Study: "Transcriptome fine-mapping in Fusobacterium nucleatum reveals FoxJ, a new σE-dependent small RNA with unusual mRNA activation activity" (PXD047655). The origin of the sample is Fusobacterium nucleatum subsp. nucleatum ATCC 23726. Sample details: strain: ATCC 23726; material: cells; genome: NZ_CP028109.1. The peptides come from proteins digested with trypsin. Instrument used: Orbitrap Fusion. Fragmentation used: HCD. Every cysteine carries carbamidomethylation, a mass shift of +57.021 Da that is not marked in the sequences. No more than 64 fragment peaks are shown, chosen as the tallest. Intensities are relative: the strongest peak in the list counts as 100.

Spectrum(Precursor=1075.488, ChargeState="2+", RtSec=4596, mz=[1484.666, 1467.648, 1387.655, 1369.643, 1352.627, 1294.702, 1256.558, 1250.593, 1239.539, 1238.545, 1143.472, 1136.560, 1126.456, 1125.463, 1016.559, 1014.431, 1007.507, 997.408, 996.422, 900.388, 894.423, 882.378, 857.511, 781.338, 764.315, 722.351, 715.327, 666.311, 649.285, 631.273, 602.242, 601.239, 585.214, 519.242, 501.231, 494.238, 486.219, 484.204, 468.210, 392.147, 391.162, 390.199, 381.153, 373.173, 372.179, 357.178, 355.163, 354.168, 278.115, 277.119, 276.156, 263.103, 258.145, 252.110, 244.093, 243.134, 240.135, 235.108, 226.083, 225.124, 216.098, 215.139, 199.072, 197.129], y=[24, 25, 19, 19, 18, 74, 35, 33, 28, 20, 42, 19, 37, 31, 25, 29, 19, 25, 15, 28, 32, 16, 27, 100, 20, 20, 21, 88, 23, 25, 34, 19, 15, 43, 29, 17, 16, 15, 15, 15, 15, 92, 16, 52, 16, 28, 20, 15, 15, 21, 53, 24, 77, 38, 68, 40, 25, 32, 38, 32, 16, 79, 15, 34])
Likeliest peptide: ELENYNHNELIDFENEK
Confidence: 99%
PTMs: none; Calculated mass: 2148.9600 Da; Share of listed intensity explained: 83%; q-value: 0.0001; Protein match: DUF4357 domain-containing protein (HMPREF0397_1328, D5RDP3); Position in protein: 437-453; Organism: Fusobacterium nucleatum; Measured neutral mass: 2148.961 Da; Residues the ladder does not order: E1-L2, E16-K17
What each peak is: 215.14 -> a2, 216.10 -> EN-CO internal, 225.12 -> b2-H2O, 226.08 -> EN-H2O internal, 235.11 -> DF-CO internal, 243.13 -> b2, 244.09 -> EN internal, 252.11 -> NH internal, 258.15 -> y2-H2O, 263.10 -> DF internal, 276.16 -> y2, 277.12 -> FE internal, 278.12 -> NY internal, 354.17 -> b3-H2O, 357.18 -> LEN internal, 372.18 -> b3, 373.17 -> y3-NH3, 381.15 -> HNE internal, 390.20 -> y3, 391.16 -> FEN internal, 392.15 -> DFE internal, 468.21 -> b4-H2O, 486.22 -> b4, 494.24 -> HNEL internal, 501.23 -> y4-H2O, 519.24 -> y4, 631.27 -> b5-H2O, 649.29 -> b5, 666.31 -> y5, 764.32 -> y6-NH3, 781.34 -> y6, 882.38 -> b7-H2O, 894.42 -> y7, 900.39 -> b7, 996.42 -> b8-H2O, 997.41 -> b8-NH3, 1007.51 -> y8, 1014.43 -> b8, 1125.46 -> b9-H2O, 1126.46 -> b9-NH3, 1136.56 -> y9, 1143.47 -> b9, 1238.55 -> b10-H2O, 1239.54 -> b10-NH3, 1250.59 -> y10, 1256.56 -> b10, 1352.63 -> b11-NH3, 1369.64 -> b11, 1387.66 -> y11, 1467.65 -> b12-NH3, 1484.67 -> b12